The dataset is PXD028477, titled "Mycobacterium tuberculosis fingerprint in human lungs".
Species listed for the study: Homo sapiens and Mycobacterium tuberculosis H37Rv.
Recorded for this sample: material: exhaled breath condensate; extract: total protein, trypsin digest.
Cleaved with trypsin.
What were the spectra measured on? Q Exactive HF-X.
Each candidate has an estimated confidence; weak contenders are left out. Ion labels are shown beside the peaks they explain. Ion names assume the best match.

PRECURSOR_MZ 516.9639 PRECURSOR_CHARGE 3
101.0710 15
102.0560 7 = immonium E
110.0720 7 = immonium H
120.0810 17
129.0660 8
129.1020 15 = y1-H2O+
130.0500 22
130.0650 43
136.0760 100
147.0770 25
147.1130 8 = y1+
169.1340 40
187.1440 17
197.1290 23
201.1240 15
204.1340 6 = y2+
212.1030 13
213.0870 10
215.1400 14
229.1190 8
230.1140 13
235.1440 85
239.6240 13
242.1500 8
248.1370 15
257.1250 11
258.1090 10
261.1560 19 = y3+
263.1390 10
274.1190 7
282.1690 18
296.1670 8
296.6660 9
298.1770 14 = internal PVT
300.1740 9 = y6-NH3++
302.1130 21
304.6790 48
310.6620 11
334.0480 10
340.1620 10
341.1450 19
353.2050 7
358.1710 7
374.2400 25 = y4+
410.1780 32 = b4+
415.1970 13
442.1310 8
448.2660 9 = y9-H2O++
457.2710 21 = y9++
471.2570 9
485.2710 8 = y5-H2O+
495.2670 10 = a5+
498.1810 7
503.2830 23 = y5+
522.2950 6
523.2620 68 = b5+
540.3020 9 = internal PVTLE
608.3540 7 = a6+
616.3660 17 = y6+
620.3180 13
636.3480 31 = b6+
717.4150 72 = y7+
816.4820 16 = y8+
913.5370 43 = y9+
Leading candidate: ASHNLIPVTLELGGK (0.99)
Elemental formula: C69H117N19O21; Monoisotopic mass: 1547.8671 Da; Mass error: +1.8 ppm; Bonds covered: 11 of 14; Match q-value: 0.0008; Order not fixed by the main ion series: A1-N4